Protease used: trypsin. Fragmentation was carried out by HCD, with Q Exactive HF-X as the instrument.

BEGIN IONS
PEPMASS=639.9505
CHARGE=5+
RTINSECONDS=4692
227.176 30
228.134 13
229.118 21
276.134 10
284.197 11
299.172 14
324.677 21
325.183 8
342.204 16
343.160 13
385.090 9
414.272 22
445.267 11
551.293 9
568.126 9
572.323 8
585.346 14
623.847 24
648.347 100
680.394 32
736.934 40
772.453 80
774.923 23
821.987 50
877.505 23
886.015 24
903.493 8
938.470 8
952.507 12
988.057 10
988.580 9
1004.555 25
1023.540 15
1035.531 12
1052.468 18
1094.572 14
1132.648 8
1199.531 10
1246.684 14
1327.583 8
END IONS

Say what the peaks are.
227.176  b2
228.134  int LN
229.118  int LD
276.134  int FQ
284.197  int VAL
299.172  int QVA
324.677  y5^2
342.204  b3
343.160  int DLN
445.267  y7^2
551.293  y4
623.847  y10^2
648.347  y5
680.394  y11^2
736.934  y12^2
772.453  y13^2
821.987  y14^2
877.505  y15-NH3^2
886.015  y15^2
988.057  y17^2
1004.555  y8
1023.540  b18-H2O^2
1132.648  y9
1246.684  y10

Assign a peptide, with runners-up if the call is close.
LLDLNMKEYTGFQVALLNKDLKPQTFR, 0.99